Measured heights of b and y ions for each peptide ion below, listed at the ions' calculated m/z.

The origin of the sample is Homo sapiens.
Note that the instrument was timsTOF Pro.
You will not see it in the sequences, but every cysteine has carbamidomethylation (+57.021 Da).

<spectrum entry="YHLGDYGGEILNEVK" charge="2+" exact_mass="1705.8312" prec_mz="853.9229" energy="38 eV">
<masses>301.1295 375.2238 414.2136 489.2667 586.2620 602.3508 715.4349 749.3253 958.5204 992.4108 1105.4949 1121.5837 1218.5790 1236.6107 1293.6321 1406.7162</masses>
<heights>999 256 290 345 213 252 391 201 170 283 81 159 314 345 116 163</heights>
<ion>"b2+" "y3+" "b3+" "y4+" "b5+" "y5+" "y6+" "b6+" "y9+" "b9+" "b10+" "y10+" "b11+" "y11+" "y12+" "y13+"</ion>
</spectrum>

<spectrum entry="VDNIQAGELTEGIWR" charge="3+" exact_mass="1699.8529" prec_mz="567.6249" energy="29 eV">
<masses>329.1456 442.2296 474.2823 531.3038 570.2882 641.3253 660.3464 761.3940 827.3893 874.4781 1060.5422</masses>
<heights>520 231 999 494 210 342 484 263 100 263 163</heights>
<ion>"b3+" "b4+" "y3+" "y4+" "b5+" "b6+" "y5+" "y6+" "b8+" "y7+" "y9+"</ion>
</spectrum>

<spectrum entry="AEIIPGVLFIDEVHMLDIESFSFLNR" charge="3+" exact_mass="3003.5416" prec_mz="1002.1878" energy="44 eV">
<masses>201.0870 289.1619 314.1711 392.2110 402.2459 427.2551 524.3079 549.3143 581.3293 636.3464 680.3978 783.4148 793.4818 804.8956 854.4298 870.4468 918.9511 976.4645 999.4894 1033.0066 1053.6343 1106.5408 1112.5735 1163.0829 1227.6005 1228.6245 1241.1278 1289.6542 1340.6844 1346.1962 1608.7839</masses>
<heights>157 145 999 104 151 343 97 79 107 110 95 228 119 128 91 146 134 63 128 194 83 72 39 139 118 98 173 274 70 143 72</heights>
<ion>"b2+" "y2+" "b3+" "y6++" "y3+" "b4+" "b5+" "y4+" "b6+" "y5+" "b7+" "y6+" "b8+" "y13++" "y14++" "y7+" "y15++" "y16++" "y8+" "y17++" "b10+" "y18++" "y9+" "y19++" "y10+" "b22++" "y21++" "y22++" "y11+" "y23++" "y13+"</ion>
</spectrum>

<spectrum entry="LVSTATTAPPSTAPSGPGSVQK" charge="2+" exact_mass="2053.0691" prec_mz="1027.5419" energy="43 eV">
<masses>672.3675 674.3719 745.4091 856.4523 939.5146 1028.5371 1309.6747</masses>
<heights>539 495 634 87 339 999 408</heights>
<ion>"y7+" "b7+" "b8+" "y9+" "b10+" "y11+" "y14+"</ion>
</spectrum>

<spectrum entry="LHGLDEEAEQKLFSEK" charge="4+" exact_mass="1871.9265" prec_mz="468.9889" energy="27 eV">
<masses>251.1503 308.1717 363.1874 376.2211 397.6876 510.2558 536.2827 540.2902 623.3399 665.3253 682.3463 751.4349 794.3679 879.4935</masses>
<heights>447 619 619 910 552 924 999 865 500 962 589 649 291 455</heights>
<ion>"b2+" "b3+" "y3+" "y6++" "b7++" "y4+" "b5+" "y9++" "y5+" "b6+" "b12++" "y6+" "b7+" "y7+"</ion>
</spectrum>

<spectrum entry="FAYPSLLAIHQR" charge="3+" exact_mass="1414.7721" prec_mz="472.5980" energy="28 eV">
<masses>440.2365 517.8089 553.3205 624.3576 737.4417 850.5258 937.5578</masses>
<heights>629 699 350 909 559 999 390</heights>
<ion>"y3+" "y9++" "y4+" "y5+" "y6+" "y7+" "y8+"</ion>
</spectrum>

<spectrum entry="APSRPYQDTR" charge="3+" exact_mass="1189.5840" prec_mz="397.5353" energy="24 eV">
<masses>276.1666 391.1936 509.2831 511.7543 519.2521 560.2807 682.3155 779.3682 1022.5014</masses>
<heights>802 540 393 999 180 655 246 745 410</heights>
<ion>"y2+" "y3+" "b5+" "y8++" "y4+" "y9++" "y5+" "y6+" "y8+"</ion>
</spectrum>

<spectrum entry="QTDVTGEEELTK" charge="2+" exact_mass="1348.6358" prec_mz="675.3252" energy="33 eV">
<masses>345.1405 361.2445 444.2089 490.2871 545.2566 619.3297 748.3723 805.3938 860.3632 906.4415 989.4058 1005.5099 1120.5369 1221.5845</masses>
<heights>295 397 385 295 167 241 167 715 148 999 218 525 470 86</heights>
<ion>"b3+" "y3+" "b4+" "y4+" "b5+" "y5+" "y6+" "y7+" "b8+" "y8+" "b9+" "y9+" "y10+" "y11+"</ion>
</spectrum>

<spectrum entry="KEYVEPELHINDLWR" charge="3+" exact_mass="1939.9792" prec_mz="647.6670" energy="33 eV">
<masses>258.1448 361.1983 421.2082 474.2823 477.2512 520.2766 533.7933 563.2824 589.3093 646.8409 649.3192 703.3522 711.3622 734.3594 760.8964 816.4363 842.4281 875.4146 906.9494 953.4952 988.4986 1066.5792 1195.6218 1292.6746</masses>
<heights>475 580 400 443 662 275 481 518 656 999 162 568 406 425 287 830 506 200 899 493 481 456 381 406</heights>
<ion>"b2+" "y2+" "b3+" "y3+" "y7++" "b4+" "y8++" "b9++" "y4+" "y10++" "b5+" "y5+" "y11++" "b12++" "y12++" "y6+" "y13++" "b7+" "y14++" "y7+" "b8+" "y8+" "y9+" "y10+"</ion>
</spectrum>

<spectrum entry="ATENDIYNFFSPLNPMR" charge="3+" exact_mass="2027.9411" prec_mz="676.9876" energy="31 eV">
<masses>364.1996 403.2122 407.7156 517.2551 531.2045 630.3392 644.2886 727.3920 807.3519 814.4240 921.3948 961.4924 1068.4633 1222.6038</masses>
<heights>440 304 432 556 387 368 319 999 259 338 319 252 173 109</heights>
<ion>"y6++" "y3+" "y7++" "y4+" "b5+" "y5+" "b6+" "y6+" "b7+" "y7+" "b8+" "y8+" "b9+" "y10+"</ion>
</spectrum>

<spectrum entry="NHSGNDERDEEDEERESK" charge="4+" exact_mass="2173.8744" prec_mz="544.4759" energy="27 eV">
<masses>252.1091 389.1905 396.1626 513.2052 625.2325 642.2478 648.3311 764.2825 833.3453 892.4006 1021.4432</masses>
<heights>381 999 390 466 576 999 288 330 483 533 220</heights>
<ion>"b2+" "y6++" "b4+" "b9++" "b6+" "b11++" "y5+" "b13++" "y13++" "y7+" "y8+"</ion>
</spectrum>

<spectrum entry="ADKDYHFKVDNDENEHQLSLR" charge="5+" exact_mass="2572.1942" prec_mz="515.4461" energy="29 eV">
<masses>288.2030 315.1663 365.6614 375.2350 377.2219 430.1932 439.1956 441.7432 488.3191 498.7647 503.2431 552.7773 563.2860 593.2566 610.2908 616.3777 620.7994 667.3122 677.8209 724.8257 730.3155 735.3344 753.4366 784.8686 789.3470 846.3685 848.9161 877.3839 882.4792 910.8897 922.4503 979.4192 990.9797 996.5221 1125.5647 1219.5742 1240.5917 1469.6615</masses>
<heights>118 29 120 411 253 335 130 187 943 222 186 181 117 36 160 999 141 90 88 139 160 52 292 88 82 68 96 105 56 61 96 43 54 41 24 66 25 43</heights>
<ion>"y2+" "b3+" "b6++" "y3+" "y6++" "b4+" "b7++" "y7++" "y4+" "y8++" "b8++" "b9++" "y9++" "b5+" "b10++" "y5+" "y10++" "b11++" "y11++" "b12++" "b6+" "y12++" "y6+" "y13++" "b13++" "b14++" "y14++" "b7+" "y7+" "b15++" "y15++" "b16++" "y16++" "y8+" "y9+" "b10+" "y10+" "y12+"</ion>
</spectrum>